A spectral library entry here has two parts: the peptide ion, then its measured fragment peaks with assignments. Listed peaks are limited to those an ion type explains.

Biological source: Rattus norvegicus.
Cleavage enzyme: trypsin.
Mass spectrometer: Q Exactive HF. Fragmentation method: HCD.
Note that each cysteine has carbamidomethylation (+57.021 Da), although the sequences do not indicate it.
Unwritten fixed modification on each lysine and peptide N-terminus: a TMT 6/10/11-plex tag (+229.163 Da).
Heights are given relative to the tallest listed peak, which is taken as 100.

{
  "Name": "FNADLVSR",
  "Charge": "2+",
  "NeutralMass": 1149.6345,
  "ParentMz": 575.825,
  "mz_array": [112.087,120.081,158.093,175.119,230.171,245.124,361.221,474.305,566.822,567.316,589.325,660.367,677.347,774.408,790.430,889.496,976.517],
  "intensity_array": [18,16,22,92,100,23,19,73,16,14,24,27,86,16,43,19,12],
  "ion": ["imm. R-17","imm. F","y1-17","y1","intact tag","y2-17","y3","y4","prec-18^2","prec-17^2","y5","y6","b4","y7","b5","b6","b7"]
}
Est. probability: 99%

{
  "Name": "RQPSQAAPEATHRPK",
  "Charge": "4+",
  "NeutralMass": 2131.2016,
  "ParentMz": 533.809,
  "mz_array": [101.072,110.072,112.088,230.171,376.279,413.739,449.263,469.791,473.329,484.781,497.308,529.551,529.805,582.842,597.829,618.364,653.882,683.875],
  "intensity_array": [24,59,29,100,28,21,27,69,81,35,26,55,65,84,47,47,43,22],
  "ion": ["imm. Q","imm. H","imm. R-17","intact tag","y1","b5^2","b6^2","y6^2","y2","b7^2","b2-17","prec-17^4","prec-17^4+i","y8^2","b9^2","y9^2","y10^2","b11^2"]
}
Est. probability: 99%